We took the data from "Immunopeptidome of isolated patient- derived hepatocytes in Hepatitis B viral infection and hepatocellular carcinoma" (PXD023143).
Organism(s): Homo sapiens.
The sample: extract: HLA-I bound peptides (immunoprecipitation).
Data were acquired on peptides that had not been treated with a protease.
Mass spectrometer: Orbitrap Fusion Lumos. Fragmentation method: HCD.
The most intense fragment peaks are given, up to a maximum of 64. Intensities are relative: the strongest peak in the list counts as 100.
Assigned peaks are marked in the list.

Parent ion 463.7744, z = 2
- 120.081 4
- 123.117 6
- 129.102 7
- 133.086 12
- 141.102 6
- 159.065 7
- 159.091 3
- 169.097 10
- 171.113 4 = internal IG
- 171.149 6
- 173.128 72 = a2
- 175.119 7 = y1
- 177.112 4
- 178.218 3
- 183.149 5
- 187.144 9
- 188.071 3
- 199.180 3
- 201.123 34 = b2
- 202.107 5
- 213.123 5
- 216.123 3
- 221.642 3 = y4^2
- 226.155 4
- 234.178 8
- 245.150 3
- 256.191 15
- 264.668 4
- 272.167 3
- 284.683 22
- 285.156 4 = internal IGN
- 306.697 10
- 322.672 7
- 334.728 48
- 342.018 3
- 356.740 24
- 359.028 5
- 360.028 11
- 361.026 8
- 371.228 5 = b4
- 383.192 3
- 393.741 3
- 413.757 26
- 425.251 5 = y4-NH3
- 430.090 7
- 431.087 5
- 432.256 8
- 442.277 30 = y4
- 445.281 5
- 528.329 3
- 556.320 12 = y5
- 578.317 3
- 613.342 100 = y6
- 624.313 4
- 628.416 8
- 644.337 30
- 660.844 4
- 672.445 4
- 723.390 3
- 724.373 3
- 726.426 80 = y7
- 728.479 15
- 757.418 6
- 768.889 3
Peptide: SLIGNPVAR
Probability: 0.99
Modified residues: none; Backbone bonds with an ion: 5 of 8; Protein match: Complement component C7 (C7, P10643); Species: Homo sapiens; Precursor neutral mass: 925.534 Da; Order not shown by the fragments: S1-L2, P6-A8